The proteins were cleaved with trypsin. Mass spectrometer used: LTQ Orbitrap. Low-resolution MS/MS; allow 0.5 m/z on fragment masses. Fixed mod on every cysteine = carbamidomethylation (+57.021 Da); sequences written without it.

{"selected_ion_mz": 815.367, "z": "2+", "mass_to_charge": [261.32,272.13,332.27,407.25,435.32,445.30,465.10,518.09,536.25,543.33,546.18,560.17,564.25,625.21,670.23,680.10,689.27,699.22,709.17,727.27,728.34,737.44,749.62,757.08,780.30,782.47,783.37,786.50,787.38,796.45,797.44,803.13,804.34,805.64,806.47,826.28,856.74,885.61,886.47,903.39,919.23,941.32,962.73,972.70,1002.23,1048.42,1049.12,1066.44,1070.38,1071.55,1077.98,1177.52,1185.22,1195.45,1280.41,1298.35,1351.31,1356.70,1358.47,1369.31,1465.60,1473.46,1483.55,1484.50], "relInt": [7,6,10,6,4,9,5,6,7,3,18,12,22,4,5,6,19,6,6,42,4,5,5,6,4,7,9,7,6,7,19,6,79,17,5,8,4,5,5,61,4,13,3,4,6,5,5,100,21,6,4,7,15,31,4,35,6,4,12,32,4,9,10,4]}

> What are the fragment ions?
| m/z | ion |
|---|---|
| 332.27 | y3+ |
| 445.30 | y4+ |
| 560.17 | y5+ |
| 689.27 | y6+ |
| 804.34 | y7+ |
| 903.39 | y8+ |
| 1066.44 | y9+ |
| 1195.45 | y10+ |
| 1358.47 | y11+ |
| 1473.46 | y12+ |
| 737.44 | y12++ |
| 272.13 | b3+ |
| 564.25 | b5+ |
| 727.27 | b6+ |
| 826.28 | b7+ |
| 941.32 | b8+ |
| 1070.38 | b9+ |
| 1185.22 | b10+ |
| 1298.35 | b11+ |
| 1369.31 | b12+ |
| 1483.55 | b13+ |
| 1048.42 | y9-H2O+ |
| 1177.52 | y10-H2O+ |
| 546.18 | b5-H2O+ |
| 709.17 | b6-H2O+ |
| 1280.41 | b11-H2O+ |
| 1465.60 | b13-H2O+ |
| 407.25 | a4+ |
| 536.25 | a5+ |
| 699.22 | a6+ |
| 728.34 | b6+ iso1 |
| 1071.55 | b9+ iso1 |
| 1484.50 | b13+ iso1 |

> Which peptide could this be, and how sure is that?
GVDYEYVDEDLANK
How sure: near certain
Also possible: none in contention

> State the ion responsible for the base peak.
Identity of m/z 1066.44: y9+ - the last 9 residues (YVDEDLANK), charge 1+.

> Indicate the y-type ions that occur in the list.
y3, y4, y5, y6, y7, y8, y9, y10, y11 and y12.

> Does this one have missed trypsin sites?
Count: 0.

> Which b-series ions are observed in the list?
b3, b5, b6, b7, b8, b9, b10, b11, b12 and b13.